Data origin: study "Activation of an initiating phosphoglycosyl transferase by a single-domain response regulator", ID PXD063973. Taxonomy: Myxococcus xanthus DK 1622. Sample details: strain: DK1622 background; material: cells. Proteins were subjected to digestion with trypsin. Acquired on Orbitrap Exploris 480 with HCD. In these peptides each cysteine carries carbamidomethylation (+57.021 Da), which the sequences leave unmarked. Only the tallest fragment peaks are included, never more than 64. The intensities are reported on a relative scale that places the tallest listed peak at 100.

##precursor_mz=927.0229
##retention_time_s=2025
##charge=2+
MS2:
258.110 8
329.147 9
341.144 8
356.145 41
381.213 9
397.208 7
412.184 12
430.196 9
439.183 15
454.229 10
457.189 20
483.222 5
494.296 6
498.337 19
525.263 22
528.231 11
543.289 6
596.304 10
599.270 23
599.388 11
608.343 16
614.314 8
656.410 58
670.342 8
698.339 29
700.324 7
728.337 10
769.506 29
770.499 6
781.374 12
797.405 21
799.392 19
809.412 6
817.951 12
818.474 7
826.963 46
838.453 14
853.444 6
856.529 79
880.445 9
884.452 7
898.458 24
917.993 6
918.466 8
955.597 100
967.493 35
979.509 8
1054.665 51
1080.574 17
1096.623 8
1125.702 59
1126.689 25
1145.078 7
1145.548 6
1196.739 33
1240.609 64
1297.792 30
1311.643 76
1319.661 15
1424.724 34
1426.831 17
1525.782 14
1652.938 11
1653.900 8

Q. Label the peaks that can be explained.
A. 498.337 is y4 | 599.388 is y5 | 656.410 is y6 | 769.506 is y7 | 856.529 is y8 | 955.597 is y9 | 1054.665 is y10 | 1125.702 is y11 | 1196.739 is y12 | 1297.792 is y13 | 1426.831 is y14 | 1652.938 is y16 | 826.963 is y16++ | 728.337 is b7 | 799.392 is b8 | 898.458 is b9 | 817.951 is y16-H2O++ | 781.374 is b8-H2O | 880.445 is b9-H2O | 979.509 is b10-H2O | 356.145 is int(PEE) | 528.231 is int(PEETA) | 599.270 is int(PEETAA)

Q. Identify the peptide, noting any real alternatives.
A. VTPEETAAVVSIGTPLLR 0.99